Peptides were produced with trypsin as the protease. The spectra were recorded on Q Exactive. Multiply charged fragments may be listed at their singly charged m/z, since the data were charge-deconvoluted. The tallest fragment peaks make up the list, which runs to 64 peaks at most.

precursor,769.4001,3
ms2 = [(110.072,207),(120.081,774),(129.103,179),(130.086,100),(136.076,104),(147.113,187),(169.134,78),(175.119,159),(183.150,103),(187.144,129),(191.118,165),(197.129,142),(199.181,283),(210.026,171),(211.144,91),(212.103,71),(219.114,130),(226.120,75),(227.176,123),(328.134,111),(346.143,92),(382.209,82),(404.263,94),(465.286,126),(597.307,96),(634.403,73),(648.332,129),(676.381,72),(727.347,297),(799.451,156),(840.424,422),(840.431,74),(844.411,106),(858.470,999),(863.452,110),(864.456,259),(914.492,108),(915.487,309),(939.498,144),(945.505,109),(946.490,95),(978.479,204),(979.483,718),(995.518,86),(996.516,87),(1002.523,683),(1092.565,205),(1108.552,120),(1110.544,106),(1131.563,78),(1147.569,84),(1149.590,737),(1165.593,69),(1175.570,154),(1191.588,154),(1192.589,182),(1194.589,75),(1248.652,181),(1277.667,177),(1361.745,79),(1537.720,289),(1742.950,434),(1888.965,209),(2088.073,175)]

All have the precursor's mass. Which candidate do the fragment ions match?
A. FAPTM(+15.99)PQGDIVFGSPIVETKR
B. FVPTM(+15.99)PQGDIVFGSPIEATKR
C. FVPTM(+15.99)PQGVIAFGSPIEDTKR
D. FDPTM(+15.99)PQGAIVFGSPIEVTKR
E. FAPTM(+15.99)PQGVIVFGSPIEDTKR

Best fit: E

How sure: almost certain
What each peak is: 858.47 y7 | 120.08 imm. F | 1149.59 y10 | 1002.52 y9 | 1742.95 y16 | 1248.65 y11 | 2088.07 y19 | 191.12 a2 | 175.12 y1 | 219.11 b2 | 648.33 y5 | 328.13 PTM(+15.99)-H2O internal | 945.51 y8 | 597.31 b6-CH4SO | 404.26 y3 | 346.14 PTM(+15.99) internal | 382.21 PQGV internal | 1361.75 y12